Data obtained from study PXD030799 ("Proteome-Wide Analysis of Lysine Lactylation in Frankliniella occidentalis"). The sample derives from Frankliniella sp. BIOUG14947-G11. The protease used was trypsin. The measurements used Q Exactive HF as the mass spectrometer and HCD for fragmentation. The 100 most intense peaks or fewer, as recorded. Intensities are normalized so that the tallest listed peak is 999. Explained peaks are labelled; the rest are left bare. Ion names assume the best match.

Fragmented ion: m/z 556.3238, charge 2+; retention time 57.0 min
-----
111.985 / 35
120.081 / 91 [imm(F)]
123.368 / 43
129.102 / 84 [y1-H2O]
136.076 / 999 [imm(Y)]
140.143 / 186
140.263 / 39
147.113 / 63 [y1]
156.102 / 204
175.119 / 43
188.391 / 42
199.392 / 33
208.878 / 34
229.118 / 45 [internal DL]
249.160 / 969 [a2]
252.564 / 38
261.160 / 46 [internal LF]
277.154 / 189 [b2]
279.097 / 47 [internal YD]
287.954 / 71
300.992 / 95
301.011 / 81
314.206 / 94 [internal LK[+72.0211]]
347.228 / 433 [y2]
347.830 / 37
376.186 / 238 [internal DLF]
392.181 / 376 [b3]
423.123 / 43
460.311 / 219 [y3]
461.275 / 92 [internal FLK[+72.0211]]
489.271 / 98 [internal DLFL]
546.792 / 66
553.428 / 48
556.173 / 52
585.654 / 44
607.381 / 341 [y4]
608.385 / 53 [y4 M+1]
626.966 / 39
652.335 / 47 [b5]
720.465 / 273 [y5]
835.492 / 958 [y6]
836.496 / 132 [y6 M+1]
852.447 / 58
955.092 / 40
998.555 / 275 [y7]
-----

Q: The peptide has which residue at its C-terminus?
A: K, that is, lysine.

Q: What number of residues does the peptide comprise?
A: It contains 8 residues.

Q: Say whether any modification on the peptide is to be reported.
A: Yes, as follows: lactylation on K7.

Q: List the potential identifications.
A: {"LYDLFLK[+72.0211]K": "90%"}

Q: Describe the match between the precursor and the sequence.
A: From the calculated m/z, 556.3235, an error of +0.5 ppm follows.

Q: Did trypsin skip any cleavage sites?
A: No site was missed.